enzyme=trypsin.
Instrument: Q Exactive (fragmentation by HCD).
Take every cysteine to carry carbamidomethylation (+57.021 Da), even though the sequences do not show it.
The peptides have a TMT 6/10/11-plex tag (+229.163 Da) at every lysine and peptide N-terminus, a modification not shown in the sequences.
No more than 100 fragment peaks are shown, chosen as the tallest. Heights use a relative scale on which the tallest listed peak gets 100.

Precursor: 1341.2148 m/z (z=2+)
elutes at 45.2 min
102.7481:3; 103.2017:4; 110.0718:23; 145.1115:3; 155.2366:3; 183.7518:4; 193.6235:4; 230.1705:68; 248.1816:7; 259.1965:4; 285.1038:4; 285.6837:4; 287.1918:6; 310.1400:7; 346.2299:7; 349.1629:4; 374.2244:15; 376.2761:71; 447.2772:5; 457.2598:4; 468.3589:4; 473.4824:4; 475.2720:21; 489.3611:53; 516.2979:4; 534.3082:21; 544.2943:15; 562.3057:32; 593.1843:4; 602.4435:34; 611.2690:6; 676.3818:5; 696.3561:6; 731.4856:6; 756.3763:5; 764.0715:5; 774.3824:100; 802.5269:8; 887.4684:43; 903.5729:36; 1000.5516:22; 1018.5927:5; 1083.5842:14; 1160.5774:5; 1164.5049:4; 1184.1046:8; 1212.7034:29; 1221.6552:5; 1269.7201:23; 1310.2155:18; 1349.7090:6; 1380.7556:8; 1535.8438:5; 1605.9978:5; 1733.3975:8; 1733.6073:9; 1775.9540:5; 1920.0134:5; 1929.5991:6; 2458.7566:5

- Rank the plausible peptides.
  GSTSPDLLM[Oxidation]HQGPPDTAEIIK
Reliability: firm
Competing matches: none found

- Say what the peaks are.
  - 376.2761: y1
- 489.3611: y2
- 602.4435: y3
- 731.4856: y4
- 802.5269: y5
- 903.5729: y6
- 1018.5927: y7
- 1212.7034: y9
- 1269.7201: y10
- 287.1918: b1
- 374.2244: b2
- 475.2720: b3
- 562.3057: b4
- 774.3824: b6
- 887.4684: b7
- 1000.5516: b8
- 1380.7556: y11-NH3
- 457.2598: b3-H2O
- 544.2943: b4-H2O
- 756.3763: b6-H2O
- 1083.5842: b9-CH4SO
- 259.1965: a1
- 346.2299: a2
- 447.2772: a3
- 534.3082: a4
- 285.1038: int M[Oxidation]H
- 310.1400: int PPD
- 611.2690: int PPDTAE
- 110.0718: imm(H)
- 230.1705: intact tag

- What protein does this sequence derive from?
  Alpha-ketoglutarate dehydrogenase component 4 (Kgd4, Q9CQX8), residues 57 to 77 (not unique: other genes encoding it, 1).

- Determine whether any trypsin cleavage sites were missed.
  None.